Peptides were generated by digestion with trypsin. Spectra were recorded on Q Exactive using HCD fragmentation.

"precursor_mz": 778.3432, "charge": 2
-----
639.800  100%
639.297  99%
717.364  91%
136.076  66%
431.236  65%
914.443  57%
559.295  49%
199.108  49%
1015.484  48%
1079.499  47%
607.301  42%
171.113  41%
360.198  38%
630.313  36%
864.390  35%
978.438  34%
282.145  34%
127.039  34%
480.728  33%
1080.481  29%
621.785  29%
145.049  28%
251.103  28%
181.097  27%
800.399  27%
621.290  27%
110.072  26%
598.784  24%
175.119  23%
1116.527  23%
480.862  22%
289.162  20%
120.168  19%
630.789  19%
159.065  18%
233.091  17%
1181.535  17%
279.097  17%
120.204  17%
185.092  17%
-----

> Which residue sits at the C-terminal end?
That is arginine (R).

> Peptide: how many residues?
Number of residues: 14.

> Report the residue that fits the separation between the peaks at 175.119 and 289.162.
The gap equals 114.043 and corresponds to asparagine (N), which has a residue mass of 114.043.

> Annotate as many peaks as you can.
[(136.076, "immonium Y"), (171.113, "internal-PT-CO"), (175.119, "y1"), (181.097, "internal-PT-H2O"), (199.108, "internal-PT"), (251.103, "a2"), (279.097, "b2"), (289.162, "y2"), (360.198, "y3"), (431.236, "y4"), (559.295, "y5"), (607.301, "y12-CH4SO^2"), (630.789, "y12-NH3^2"), (639.297, "y12^2"), (639.800, "y12^2 M+1"), (717.364, "y7"), (800.399, "y8-CH4SO"), (864.390, "y8"), (914.443, "y9-CH4SO"), (978.438, "y9"), (1015.484, "y10-CH4SO"), (1079.499, "y10")]

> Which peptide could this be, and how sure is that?
YDPTTNM(ox)SAQAANR
Confidence in the match: 99%
Other possibilities: none found

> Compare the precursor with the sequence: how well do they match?
The m/z should be 778.3439 in theory, so the error is -0.9 ppm.

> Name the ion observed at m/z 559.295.
Ion: y5. m/z: 559.295. Corresponds to the last 5 residues (QAANR), charge 1+.

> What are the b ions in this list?
b2.

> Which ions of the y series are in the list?
y1, y2, y3, y4, y5, y7, y8, y9, y10 and y12.